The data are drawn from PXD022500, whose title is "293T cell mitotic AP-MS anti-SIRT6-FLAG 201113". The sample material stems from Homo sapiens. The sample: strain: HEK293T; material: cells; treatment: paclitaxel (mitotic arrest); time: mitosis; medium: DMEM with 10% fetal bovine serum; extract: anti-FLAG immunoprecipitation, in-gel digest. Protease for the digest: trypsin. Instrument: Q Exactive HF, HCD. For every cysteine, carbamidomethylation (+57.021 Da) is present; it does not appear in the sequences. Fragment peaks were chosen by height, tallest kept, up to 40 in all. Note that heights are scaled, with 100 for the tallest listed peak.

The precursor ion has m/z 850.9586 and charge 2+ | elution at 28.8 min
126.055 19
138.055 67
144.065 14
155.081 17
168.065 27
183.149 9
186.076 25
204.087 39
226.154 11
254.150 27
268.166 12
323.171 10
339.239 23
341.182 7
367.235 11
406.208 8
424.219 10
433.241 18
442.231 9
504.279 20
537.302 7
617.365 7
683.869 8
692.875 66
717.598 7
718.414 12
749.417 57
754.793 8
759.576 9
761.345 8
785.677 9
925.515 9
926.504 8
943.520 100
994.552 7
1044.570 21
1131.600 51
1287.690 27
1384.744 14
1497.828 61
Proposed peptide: IPGVSTPQTLAGTQK + O-linked sugar of composition HexNAc1 (+203.079 Da) (site open)
How sure: 90%
Also possible: -
Observed mass: 1699.903 Da
Explained peaks:
126.055 19 unassigned
138.055 67 oxonium HexNAc fragment
144.065 14 oxonium HexNAc fragment
155.081 17 internal PG
168.065 27 oxonium HexNAc-2H2O
183.149 9 a(2)
186.076 25 oxonium HexNAc-H2O
204.087 39 oxonium HexNAc
226.154 11 unassigned
254.150 27 internal PGV
268.166 12 b(3)
323.171 10 unassigned
339.239 23 a(4)
341.182 7 internal PGVS
367.235 11 b(4)
406.208 8 unassigned
424.219 10 unassigned
433.241 18 y(4)
442.231 9 internal PGVST
504.279 20 y(5)
537.302 7 b(6)-H2O
617.365 7 y(6)
683.869 8 y(14)-H2O²⁺
692.875 66 y(14)²⁺
717.598 7 unassigned
718.414 12 y(7)
749.417 57 Y0²⁺
754.793 8 unassigned
759.576 9 unassigned
761.345 8 unassigned
785.677 9 unassigned
925.515 9 y(9)-H2O
926.504 8 y(9)-NH3
943.520 100 y(9)
994.552 7 b(10)
1044.570 21 y(10)
1131.600 51 y(11)
1287.690 27 y(13)
1384.744 14 y(14)
1497.828 61 Y0